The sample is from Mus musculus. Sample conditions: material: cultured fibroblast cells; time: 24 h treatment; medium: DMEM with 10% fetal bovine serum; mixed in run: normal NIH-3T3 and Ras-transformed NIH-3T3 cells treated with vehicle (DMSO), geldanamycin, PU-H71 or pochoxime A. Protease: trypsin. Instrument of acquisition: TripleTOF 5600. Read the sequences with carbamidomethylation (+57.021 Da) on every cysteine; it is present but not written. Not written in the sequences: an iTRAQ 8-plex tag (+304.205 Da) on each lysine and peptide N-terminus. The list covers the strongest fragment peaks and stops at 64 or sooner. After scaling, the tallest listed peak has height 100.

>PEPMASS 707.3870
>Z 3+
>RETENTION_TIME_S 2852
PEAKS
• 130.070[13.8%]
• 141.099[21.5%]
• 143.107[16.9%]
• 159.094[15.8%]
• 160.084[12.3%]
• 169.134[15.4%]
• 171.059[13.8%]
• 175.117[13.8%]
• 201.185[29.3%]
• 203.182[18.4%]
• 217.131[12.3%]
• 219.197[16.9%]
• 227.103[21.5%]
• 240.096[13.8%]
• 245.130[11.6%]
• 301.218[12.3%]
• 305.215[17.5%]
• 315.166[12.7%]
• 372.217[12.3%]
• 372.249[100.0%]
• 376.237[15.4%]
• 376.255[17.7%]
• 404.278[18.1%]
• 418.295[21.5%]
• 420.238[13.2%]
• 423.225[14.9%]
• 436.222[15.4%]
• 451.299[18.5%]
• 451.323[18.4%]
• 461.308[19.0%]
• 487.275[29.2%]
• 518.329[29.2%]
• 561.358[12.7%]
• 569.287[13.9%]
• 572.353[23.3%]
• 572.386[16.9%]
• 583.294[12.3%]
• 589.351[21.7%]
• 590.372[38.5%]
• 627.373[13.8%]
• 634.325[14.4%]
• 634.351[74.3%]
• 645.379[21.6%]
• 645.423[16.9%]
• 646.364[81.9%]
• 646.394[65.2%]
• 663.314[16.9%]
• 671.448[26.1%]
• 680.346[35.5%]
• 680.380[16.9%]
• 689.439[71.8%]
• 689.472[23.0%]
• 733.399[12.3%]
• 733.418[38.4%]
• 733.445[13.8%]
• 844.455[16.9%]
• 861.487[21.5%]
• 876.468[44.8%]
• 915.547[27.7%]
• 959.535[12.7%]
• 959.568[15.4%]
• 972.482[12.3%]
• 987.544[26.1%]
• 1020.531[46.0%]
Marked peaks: 646.394 (b5), 1020.531 (y10), 876.468 (y8), 680.346 (y6), 518.329 (b3), 987.544 (b8), 589.351 (b4), 461.308 (b2), 404.278 (b1), 663.314 (y6-17), 436.222 (y4), 175.117 (y1), 561.358 (a4), 583.294 (y5)
Proposed peptide: VGGAGPPFLGSPVPFGGFR (almost certain)
Mods: only the fixed ones
Formula: C94[13C]7H150N25[15N]O24
Monoisotopic mass: 2119.1521 Da
Mass error: -6.1 ppm
Cleavages seen: 12 of 18
Protein match: Pygopus 2 (Pygo2, Q80V76)
Protein positions: 87-105
Species: Mus musculus
Neutral mass: 2119.139 Da
Residues whose order the peaks leave open: P6-F8, G10-S11, P12-V13, G16-F18